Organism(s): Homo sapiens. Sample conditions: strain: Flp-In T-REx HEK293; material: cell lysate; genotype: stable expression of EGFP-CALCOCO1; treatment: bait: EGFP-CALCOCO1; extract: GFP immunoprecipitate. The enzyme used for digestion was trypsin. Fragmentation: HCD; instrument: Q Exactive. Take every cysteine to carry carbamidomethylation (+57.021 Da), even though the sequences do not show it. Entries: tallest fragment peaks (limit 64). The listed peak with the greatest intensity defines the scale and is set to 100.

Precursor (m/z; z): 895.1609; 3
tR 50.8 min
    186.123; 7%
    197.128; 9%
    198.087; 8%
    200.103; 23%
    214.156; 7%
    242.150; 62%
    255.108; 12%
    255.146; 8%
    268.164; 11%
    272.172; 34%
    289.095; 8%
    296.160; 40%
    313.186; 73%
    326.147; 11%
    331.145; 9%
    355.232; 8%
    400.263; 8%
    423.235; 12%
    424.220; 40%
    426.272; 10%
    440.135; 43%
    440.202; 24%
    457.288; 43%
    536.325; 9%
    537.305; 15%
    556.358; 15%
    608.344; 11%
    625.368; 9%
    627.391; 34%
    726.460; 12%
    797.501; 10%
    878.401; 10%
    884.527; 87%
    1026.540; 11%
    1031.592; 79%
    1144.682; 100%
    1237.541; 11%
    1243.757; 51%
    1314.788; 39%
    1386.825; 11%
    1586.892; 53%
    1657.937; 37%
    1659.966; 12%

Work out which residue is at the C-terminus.
R, arginine.

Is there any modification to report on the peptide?
No, there is none to report.

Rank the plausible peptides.
QALQLAACGLAGGSAAVLFSAVAVGKPR
Assignment confidence: 99%

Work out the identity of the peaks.
- 272.172: y2
- 400.263: y3
- 457.288: y4
- 556.358: y5
- 627.391: y6
- 726.460: y7
- 797.501: y8
- 884.527: y9
- 1031.592: y10
- 1144.682: y11
- 1243.757: y12
- 1314.788: y13
- 1586.892: y17
- 1657.937: y18
- 200.103: b2
- 313.186: b3
- 625.368: b6
- 1026.540: b10
- 255.146: y2-NH3
- 296.160: b3-NH3
- 423.235: b4-H2O
- 424.220: b4-NH3
- 536.325: b5-H2O
- 537.305: b5-NH3
- 608.344: b6-NH3
- 186.123: int. GK
- 214.156: int. LQ-CO
- 242.150: int. LQ
- 289.095: int. ACG
- 331.145: int. CGL
- 355.232: int. LQL
- 426.272: int. ALQL